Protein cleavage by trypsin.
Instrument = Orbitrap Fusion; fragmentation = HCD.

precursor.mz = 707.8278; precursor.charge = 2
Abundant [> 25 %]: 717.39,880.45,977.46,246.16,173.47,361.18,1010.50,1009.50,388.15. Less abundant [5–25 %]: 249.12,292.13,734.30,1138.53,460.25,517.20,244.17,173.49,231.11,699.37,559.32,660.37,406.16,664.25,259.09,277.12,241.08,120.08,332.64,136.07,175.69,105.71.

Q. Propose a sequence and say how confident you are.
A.
#1 EFEEYGTVVN(+0.98)AR, probability 0.99

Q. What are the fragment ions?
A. 246.16 [y2+]; 361.18 [y3+]; 460.25 [y4+]; 559.32 [y5+]; 660.37 [y6+]; 717.39 [y7+]; 880.45 [y8+]; 1009.50 [y9+]; 1138.53 [y10+]; 277.12 [b2+]; 406.16 [b3+]; 699.37 [y7-H2O+]; 388.15 [b3-H2O+]; 517.20 [b4-H2O+]; 249.12 [a2+]; 241.08 [internal EE-H2O]; 259.09 [internal EE]; 120.08 [imm F]; 136.07 [imm Y]; 1010.50 [y9+ isotope]

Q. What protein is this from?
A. RRM domain-containing protein (gar2, B6JV57), residues 225 to 236.